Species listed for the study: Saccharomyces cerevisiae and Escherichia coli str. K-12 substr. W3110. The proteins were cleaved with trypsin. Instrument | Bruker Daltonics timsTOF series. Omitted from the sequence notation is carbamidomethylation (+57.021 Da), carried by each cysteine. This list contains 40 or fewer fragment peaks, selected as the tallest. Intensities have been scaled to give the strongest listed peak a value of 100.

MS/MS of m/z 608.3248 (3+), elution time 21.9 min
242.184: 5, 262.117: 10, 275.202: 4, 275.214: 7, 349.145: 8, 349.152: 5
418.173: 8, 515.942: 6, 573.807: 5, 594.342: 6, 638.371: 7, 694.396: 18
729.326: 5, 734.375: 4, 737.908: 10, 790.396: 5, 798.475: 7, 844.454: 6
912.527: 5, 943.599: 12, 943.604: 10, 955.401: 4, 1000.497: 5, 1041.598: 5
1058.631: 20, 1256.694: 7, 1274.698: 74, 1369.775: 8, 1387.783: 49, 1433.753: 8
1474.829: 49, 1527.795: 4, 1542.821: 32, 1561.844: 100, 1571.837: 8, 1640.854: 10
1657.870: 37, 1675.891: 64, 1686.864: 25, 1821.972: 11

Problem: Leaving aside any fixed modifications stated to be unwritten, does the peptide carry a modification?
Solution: The answer is no.

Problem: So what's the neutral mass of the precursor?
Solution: From (m/z − 1.00728) × 3 we get 1821.953 Da.

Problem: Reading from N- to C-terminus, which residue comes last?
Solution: Lysine [K].

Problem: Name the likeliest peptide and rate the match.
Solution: FNSSLSEDGQRLTLKK (confidence 0.99)

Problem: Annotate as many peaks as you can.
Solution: 242.18 int(LK); 262.12 b2; 349.15 b3; 418.17 b4-H2O; 594.34 y10²⁺; 694.40 y12²⁺; 737.91 y13²⁺; 943.60 y8; 1041.60 y9-NH3; 1058.63 y9; 1256.69 y11-H2O; 1274.70 y11; 1369.78 y12-H2O; 1387.78 y12; 1474.83 y13; 1561.84 y14; 1657.87 y15-H2O; 1675.89 y15

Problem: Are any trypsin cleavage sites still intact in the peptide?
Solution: missed=2; after R11 and K15.

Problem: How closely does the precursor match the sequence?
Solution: Expected m/z 608.3268; deviation -3.2 ppm.

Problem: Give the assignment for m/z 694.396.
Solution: m/z 694.396 is y12²⁺: the last 12 residues (LSEDGQRLTLKK), charge 2+.

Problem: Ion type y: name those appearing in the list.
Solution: y8, y9, y10, y11, y12, y13, y14 and y15.